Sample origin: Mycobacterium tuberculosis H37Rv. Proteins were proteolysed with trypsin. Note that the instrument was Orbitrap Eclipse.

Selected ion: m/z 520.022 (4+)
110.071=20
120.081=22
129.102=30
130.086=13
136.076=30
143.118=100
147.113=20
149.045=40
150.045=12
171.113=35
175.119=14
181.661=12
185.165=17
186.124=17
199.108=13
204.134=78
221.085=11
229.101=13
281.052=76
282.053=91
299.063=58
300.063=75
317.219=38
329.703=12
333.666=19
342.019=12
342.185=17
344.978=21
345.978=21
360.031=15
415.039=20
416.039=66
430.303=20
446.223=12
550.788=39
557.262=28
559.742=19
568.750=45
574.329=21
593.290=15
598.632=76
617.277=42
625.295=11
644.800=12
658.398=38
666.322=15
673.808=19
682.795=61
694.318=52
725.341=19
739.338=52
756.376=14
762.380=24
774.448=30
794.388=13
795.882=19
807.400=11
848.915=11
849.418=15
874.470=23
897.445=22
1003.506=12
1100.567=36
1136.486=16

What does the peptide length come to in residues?
19 amino acid residues.

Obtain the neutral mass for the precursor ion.
Taking the proton mass 1.00728 off the m/z and then multiplying by 4 gives 2076.059 Da.

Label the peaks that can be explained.
| m/z | ion |
|---|---|
| 147.113 | y1 +K |
| 204.134 | y2 +G |
| 317.219 | y3 +I |
| 430.303 | y4 +I |
| 658.398 | y6 +PM |
| 329.703 | y6^2 |
| 874.470 | y8 +SE |
| 1003.506 | y9 +E |
| 1100.567 | y10 +P |
| 550.788 | y10^2 |
| 756.376 | y13^2 +HHH |
| 848.915 | y15^2 +AN |
| 897.445 | y16^2 +P |
| 598.632 | y16^3 |
| 171.113 | b2 +AV |
| 129.102 | y1-18 |
| 130.086 | y1-17 |
| 186.124 | y2-18 |
| 143.118 | a2 |
| 342.185 | internal PMI |
| 557.262 | internal PANHH |
| 694.318 | internal PANHHH |
| 110.071 | H immonium |
| 849.418 | y15^2 M+1 |

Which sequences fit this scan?
AVIPANHHHPESEPMIIGK
Confidence: 99%

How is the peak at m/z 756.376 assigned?
Peak m/z 756.376 -> y13^2: the last 13 residues (HHHPESEPMIIGK), charge 2+.

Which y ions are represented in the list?
y1, y2, y3, y4, y6, y8, y9, y10, y13, y15 and y16.